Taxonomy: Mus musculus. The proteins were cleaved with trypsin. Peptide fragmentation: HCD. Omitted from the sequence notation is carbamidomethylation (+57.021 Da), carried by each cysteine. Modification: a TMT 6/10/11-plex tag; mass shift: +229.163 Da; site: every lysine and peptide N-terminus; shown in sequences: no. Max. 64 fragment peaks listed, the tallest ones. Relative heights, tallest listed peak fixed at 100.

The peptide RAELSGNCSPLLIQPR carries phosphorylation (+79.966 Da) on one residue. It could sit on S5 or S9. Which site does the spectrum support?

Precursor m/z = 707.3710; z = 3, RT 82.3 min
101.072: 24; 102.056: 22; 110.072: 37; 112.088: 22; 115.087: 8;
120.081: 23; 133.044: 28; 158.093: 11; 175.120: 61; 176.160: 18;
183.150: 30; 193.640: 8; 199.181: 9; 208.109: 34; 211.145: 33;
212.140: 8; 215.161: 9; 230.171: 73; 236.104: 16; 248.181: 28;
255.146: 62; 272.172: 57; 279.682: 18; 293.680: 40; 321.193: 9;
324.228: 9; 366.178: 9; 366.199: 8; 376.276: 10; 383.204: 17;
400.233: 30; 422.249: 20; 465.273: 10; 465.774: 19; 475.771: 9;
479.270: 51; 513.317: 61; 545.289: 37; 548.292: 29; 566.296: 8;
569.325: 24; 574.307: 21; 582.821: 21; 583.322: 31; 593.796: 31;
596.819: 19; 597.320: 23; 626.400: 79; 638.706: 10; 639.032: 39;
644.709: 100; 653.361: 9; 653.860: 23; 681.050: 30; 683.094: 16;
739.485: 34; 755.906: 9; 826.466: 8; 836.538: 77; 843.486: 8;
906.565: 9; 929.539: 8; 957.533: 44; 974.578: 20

The modification is assigned to S9: RAELSGNCS[Phospho]PLLIQPR. S9 fits b6++ at 422.249, b7++ at 479.270 and b7 at 957.533; the alternative, S5, fails to.

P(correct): 0.99
Peak annotations: 101.072 immonium Q, 102.056 immonium E, 112.088 immonium R-NH3, 133.044 immonium C(cam), 158.093 y1-NH3, 175.120 y1, 183.150 int(PL-CO), 193.640 b1++, 211.145 int(PL), 230.171 tag ion, 255.146 y2-NH3, 272.172 y2, 293.680 b3++, 324.228 int(PLL), 383.204 y3-NH3, 400.233 y3, 422.249 b6++, 479.270 b7++, 513.317 y4, 569.325 b3-NH3, 593.796 b9-H3PO4++, 626.400 y5, 739.485 y6, 826.466 b6-NH3, 836.538 y7, 843.486 b6, 929.539 a7, 957.533 b7